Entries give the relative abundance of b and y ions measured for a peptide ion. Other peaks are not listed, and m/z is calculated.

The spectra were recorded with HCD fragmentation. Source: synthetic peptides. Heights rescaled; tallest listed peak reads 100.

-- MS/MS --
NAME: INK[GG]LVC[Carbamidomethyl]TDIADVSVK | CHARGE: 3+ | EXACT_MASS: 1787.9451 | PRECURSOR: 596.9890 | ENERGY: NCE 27
m/z, int (%), Annotation
147.113, 20, y1
228.134, 17, b2
333.213, 13, y3
341.716, 5, b5^2
366.219, 6, y7^2
421.731, 6, b6^2
432.282, 14, y4
470.272, 16, b3
529.769, 14, b8^2
547.309, 31, y5
554.271, 19, y10^2
583.356, 26, b4
618.346, 100, y6
660.347, 5, y12^2
682.425, 36, b5
731.430, 51, y7
781.416, 27, y13^2
838.438, 22, y14^2
842.455, 11, b6
846.457, 46, y8
947.504, 47, y9
1058.530, 21, b8
1107.535, 18, y10
1206.604, 10, y11

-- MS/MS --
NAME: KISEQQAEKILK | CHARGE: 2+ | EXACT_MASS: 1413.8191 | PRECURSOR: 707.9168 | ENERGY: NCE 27
m/z, int (%), Annotation
147.113, 18, y1
242.186, 23, b2
260.197, 48, y2
373.281, 15, y3
458.261, 8, b4
501.376, 22, y4
521.780, 6, b9^2
578.322, 48, b10^2
586.320, 9, b5
587.327, 48, y10^2
634.864, 54, b11^2
643.869, 52, y11^2
701.456, 12, y6
714.378, 6, b6
785.415, 9, b7
829.514, 14, y7
914.458, 46, b8
957.573, 18, y8
1042.553, 28, b9
1086.615, 12, y9
1155.637, 46, b10
1173.647, 100, y10
1268.721, 25, b11
1286.731, 20, y11

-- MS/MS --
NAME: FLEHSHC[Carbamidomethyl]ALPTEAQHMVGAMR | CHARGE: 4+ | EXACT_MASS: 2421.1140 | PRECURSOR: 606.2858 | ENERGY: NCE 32
m/z, int (%), Annotation
175.119, 11, y1
261.160, 10, b2
306.159, 2, y2
328.145, 5, b8^3
376.180, 14, b6^2
377.197, 2, y3
390.202, 1, b3
401.197, 12, y7^2
434.218, 18, y4
443.213, 10, y12^3
456.195, 29, b7^2
491.714, 40, b8^2
500.744, 6, y9^2
533.286, 28, y5
548.256, 9, b9^2
565.266, 8, y10^2
614.293, 2, b5
615.790, 17, y11^2
632.627, 2, y17^3
647.306, 3, b11^2
664.327, 100, y6
678.314, 6, y18^3
706.328, 2, b19^3
711.827, 3, b12^2
720.858, 6, y13^2
721.328, 9, y19^3
747.346, 2, b13^2
751.352, 7, b6
756.377, 1, y14^2
759.022, 2, y20^3
801.386, 23, y7
811.375, 1, b14^2
904.921, 1, y16^2
911.383, 5, b7
929.444, 8, y8
948.437, 2, y17^2
982.420, 9, b8
1000.482, 9, y9
1023.470, 2, b18^2
1095.504, 8, b9
1129.524, 5, y10
1230.572, 3, y11
1327.625, 4, y12

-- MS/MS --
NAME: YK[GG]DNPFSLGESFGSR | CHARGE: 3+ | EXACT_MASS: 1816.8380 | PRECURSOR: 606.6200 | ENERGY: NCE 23
m/z, int (%), Annotation
136.074, 2, immonium Y
262.151, 2, y2
319.172, 10, y3
366.669, 12, b5^2
406.208, 1, b2
426.714, 20, y8^2
440.203, 7, b6^2
466.241, 12, y4
470.230, 6, y9^2
483.719, 20, b7^2
540.261, 4, b8^2
553.273, 27, y5
568.772, 10, b9^2
592.291, 4, y11^2
633.293, 5, b10^2
635.278, 27, b4
676.810, 3, b11^2
682.315, 25, y6
732.331, 10, b5
739.337, 100, y7
852.421, 23, y8
879.400, 11, b6
939.453, 49, y9
966.432, 20, b7
1079.516, 4, b8
1086.521, 1, y10
1136.537, 2, b9

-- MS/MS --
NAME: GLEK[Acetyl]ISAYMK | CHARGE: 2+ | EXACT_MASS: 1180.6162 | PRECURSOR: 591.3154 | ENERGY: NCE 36
m/z, int (%), Annotation
147.113, 30, y1
171.113, 39, b2
278.153, 45, y2
300.155, 44, b3
441.217, 36, y3
441.741, 1, y7^2
470.261, 12, b4
512.254, 25, y4
599.286, 100, y5
712.370, 74, y6
882.475, 33, y7
1011.518, 27, y8

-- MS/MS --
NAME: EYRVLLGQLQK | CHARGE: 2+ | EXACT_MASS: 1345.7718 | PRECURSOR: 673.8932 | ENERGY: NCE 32
m/z, int (%), Annotation
147.113, 43, y1
275.171, 33, y2
293.113, 2, b2
387.729, 2, b6^2
388.255, 24, y3
416.240, 3, b7^2
449.214, 14, b3
480.269, 14, b8^2
516.314, 3, y4
527.840, 3, y9^2
536.811, 6, b9^2
548.283, 8, b4
573.336, 22, y5
609.372, 50, y10^2
661.367, 26, b5
686.420, 13, y6
774.451, 37, b6
799.504, 7, y7
831.472, 26, b7
898.572, 7, y8
959.531, 100, b8
1072.615, 57, b9
1200.674, 31, b10

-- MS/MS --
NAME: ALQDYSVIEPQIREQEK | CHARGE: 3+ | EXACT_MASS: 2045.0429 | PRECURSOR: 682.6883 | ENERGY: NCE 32
m/z, int (%), Annotation
147.113, 22, y1
185.128, 29, b2
276.155, 2, y2
313.187, 11, b3
404.214, 2, y3
428.214, 5, b4
514.280, 78, y8^2
533.257, 5, y4
578.801, 18, y9^2
635.344, 37, y10^2
684.878, 18, y11^2
689.358, 14, y5
728.394, 39, y12^2
777.378, 2, b7
802.442, 8, y6
809.925, 24, y13^2
867.439, 21, y14^2
930.500, 6, y7
931.468, 10, y15^2
1027.553, 100, y8
1156.596, 38, y9
1269.680, 21, y10
1368.748, 3, y11
1455.780, 3, y12

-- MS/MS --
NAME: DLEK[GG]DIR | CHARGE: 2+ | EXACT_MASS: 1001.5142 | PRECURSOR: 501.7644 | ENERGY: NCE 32
m/z, int (%), Annotation
175.119, 20, y1
229.118, 36, b2
288.203, 100, y2
323.188, 1, y4^2
358.161, 9, b3
387.709, 8, y5^2
403.230, 27, y3
444.251, 8, y6^2
600.299, 4, b4
645.368, 54, y4
715.326, 5, b5
774.410, 99, y5
887.495, 2, y6

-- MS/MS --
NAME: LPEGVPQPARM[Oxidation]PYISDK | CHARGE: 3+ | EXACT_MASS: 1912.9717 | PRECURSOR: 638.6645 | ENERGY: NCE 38
m/z, int (%), Annotation
147.113, 64, y1
211.144, 30, b2
262.140, 39, y2
340.187, 6, b3
349.172, 100, y3
397.208, 20, b4
462.256, 20, y4
496.277, 5, b5
597.303, 30, y10^2
709.858, 66, y12^2
722.372, 19, y6
759.393, 3, y13^2
787.903, 20, y14^2
852.425, 14, y15^2
900.951, 3, y16^2
1193.598, 30, y10
1418.710, 6, y12

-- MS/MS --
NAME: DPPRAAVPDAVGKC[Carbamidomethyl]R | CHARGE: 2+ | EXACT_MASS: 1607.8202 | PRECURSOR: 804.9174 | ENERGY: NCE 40
m/z, int (%), Annotation
175.119, 12, y1
213.087, 2, b2
335.150, 3, y2
402.722, 2, b8^2
463.245, 2, y3
520.266, 3, y4
619.334, 2, y5
650.351, 8, y12^2
690.372, 37, y6
698.878, 10, y13^2
707.383, 3, b7
747.404, 100, y14^2
804.436, 23, b8
902.451, 19, y8
1001.520, 4, y9
1072.557, 5, y10
1143.594, 10, y11

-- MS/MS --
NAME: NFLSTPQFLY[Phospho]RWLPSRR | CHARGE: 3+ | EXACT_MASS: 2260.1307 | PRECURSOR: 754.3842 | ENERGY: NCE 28
m/z, int (%), Annotation
175.119, 6, y1
258.156, 4, y4^2
262.119, 35, b2
375.203, 24, b3
462.235, 3, b4
607.303, 1, y8^2
737.379, 5, y10^2
849.935, 48, y12^2
900.459, 22, y13^2
935.462, 14, b8
943.975, 100, y14^2
1000.517, 82, y15^2
1074.051, 1, y16^2